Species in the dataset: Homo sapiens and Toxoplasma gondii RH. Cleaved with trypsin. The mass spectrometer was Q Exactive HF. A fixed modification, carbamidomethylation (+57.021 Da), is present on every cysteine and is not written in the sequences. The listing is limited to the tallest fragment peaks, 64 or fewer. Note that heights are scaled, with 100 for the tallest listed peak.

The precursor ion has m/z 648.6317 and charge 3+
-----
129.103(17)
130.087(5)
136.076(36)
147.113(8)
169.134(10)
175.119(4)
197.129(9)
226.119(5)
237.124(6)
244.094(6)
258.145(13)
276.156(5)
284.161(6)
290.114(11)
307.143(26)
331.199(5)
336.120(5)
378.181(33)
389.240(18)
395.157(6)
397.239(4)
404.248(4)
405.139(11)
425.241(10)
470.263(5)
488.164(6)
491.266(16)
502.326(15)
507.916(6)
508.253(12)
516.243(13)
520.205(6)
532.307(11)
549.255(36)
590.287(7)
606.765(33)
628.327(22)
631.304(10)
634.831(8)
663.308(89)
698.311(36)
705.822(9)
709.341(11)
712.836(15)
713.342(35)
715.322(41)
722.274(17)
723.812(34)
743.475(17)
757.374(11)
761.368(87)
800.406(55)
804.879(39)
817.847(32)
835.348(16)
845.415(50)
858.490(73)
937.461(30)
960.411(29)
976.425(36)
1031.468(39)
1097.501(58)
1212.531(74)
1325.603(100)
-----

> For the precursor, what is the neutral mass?
1942.873 Da, the result of (m/z minus 1.00728) times 3.

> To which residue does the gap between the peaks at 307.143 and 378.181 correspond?
The gap equals 71.038 and corresponds to alanine (A), which has a residue mass of 71.037.

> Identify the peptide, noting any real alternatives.
* N[Deamidated]GYSPVIDCHTAHIACK (0.95)

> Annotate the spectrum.
- y11, 1325.603
- y11++, 663.308
- y13++, 761.368
- y10, 1212.531
- y9, 1097.501
- y7, 800.406
- b7-NH3, 715.322
- y14++, 804.879
- Imm-Y, 136.076
- y9++, 549.255
- y10++, 606.765
- y3, 378.181
- y8, 937.461
- y2, 307.143
- y5, 628.327
- y1-H2O, 129.103
- y4, 491.266
- y12++, 712.836
- b4-H2O, 405.139
- y2-NH3, 290.114
- internal-PV-CO, 169.134
- internal-PVID, 425.241
- internal-PV, 197.129
- y1, 147.113
- internal-SPV, 284.161
- b5, 520.205
- b3, 336.120
- y1-NH3, 130.087

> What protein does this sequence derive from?
Elongation factor 1-alpha (BN1205_013060, A0A0F7US18, Toxoplasma gondii), residues 341 to 357.

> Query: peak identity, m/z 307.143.
m/z 307.143 is labelled y2, which refers to the last 2 residues (CK), charge 1+.